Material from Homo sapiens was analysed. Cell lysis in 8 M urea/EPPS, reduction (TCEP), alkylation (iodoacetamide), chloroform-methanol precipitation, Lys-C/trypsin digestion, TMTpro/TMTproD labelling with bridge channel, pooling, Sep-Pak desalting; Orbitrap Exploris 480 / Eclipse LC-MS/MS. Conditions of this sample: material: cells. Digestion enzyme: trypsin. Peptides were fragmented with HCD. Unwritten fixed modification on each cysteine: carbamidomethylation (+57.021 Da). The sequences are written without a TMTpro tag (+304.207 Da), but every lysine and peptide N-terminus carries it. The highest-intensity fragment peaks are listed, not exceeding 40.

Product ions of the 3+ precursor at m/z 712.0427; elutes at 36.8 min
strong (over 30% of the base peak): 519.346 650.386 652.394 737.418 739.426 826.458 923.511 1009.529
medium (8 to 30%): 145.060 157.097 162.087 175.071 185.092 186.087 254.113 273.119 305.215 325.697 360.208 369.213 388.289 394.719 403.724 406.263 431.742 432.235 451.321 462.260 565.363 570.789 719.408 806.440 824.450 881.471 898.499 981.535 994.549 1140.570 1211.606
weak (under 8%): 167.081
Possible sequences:
  TLMSSGQMAPSSSNK	0.99
Mods: only the fixed ones | Monoisotopic mass: 2133.1055 Da | Share of listed intensity explained: 85% | Cleavages seen: 14 of 14 | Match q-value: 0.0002 | Source protein: Proteasome adapter and scaffold protein ECM29 (ECPAS, Q5VYK3) | Protein positions: 632-646 | Protein's organism: Homo sapiens | Precursor neutral mass: 2133.106 Da
Fragment matches: 145.060 SG internal, 157.097 PS-CO internal, 167.081 PS-H2O internal, 175.071 SS internal, 185.092 PS internal, 186.087 GQ internal, 273.119 SGQ internal, 305.215 whole tag, 406.263 b1, 451.321 y1, 462.260 y6²⁺, 519.346 b2, 565.363 y2, 650.386 b3, 652.394 y3, 719.408 b4-H2O, 737.418 b4, 739.426 y4, 806.440 b5-H2O, 824.450 b5, 826.458 y5, 881.471 b6, 923.511 y6, 981.535 a7, 994.549 y7, 1009.529 b7, 1140.570 b8, 1211.606 b9